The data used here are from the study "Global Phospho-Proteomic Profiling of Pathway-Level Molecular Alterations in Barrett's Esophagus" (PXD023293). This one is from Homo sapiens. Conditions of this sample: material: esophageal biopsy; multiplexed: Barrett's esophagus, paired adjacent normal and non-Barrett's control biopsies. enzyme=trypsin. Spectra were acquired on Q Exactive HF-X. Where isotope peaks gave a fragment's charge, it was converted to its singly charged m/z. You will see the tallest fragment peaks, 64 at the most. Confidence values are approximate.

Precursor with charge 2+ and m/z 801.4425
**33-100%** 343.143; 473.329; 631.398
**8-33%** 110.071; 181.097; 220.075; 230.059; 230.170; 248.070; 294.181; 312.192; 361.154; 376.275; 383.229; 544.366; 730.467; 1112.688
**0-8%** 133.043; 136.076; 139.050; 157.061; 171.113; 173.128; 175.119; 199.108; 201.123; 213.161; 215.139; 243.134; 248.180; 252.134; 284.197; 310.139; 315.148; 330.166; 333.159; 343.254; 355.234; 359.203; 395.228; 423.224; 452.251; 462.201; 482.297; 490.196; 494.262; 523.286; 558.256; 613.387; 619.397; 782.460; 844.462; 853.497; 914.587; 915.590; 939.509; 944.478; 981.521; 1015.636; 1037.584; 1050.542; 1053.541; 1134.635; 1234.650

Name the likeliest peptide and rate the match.
C[Carbamidomethyl]SLEPTLAVSAPK[TMT6plex]
How sure: 99%

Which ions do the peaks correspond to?
376.28 = y(1) | 473.33 = y(2) | 544.37 = y(3) | 631.40 = y(4) | 730.47 = y(5) | 914.59 = y(7) | 1015.64 = y(8) | 1112.69 = y(9) | 248.07 = b(2) | 361.15 = b(3) | 490.20 = b(4) | 613.39 = y(4)-H2O | 230.06 = b(2)-H2O | 343.14 = b(3)-H2O | 133.04 = a(1) | 220.08 = a(2) | 333.16 = a(3) | 462.20 = a(4) | 171.11 = internal AV | 173.13 = internal SL-CO | 181.10 = internal PT-H2O | 199.11 = internal PT | 201.12 = internal SL | 215.14 = internal TL | 243.13 = internal LE | 284.20 = internal LAV | 294.18 = internal PTL-H2O | 312.19 = internal PTL | 330.17 = internal SLE | 383.23 = internal PTLA | 482.30 = internal PTLAV | 230.17 = intact tag

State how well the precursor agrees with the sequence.
Since the calculated m/z is 801.4421, the error works out to +0.4 ppm.

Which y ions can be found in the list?
y1, y2, y3, y4, y5, y7, y8 and y9.

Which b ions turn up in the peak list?
b2, b3 and b4.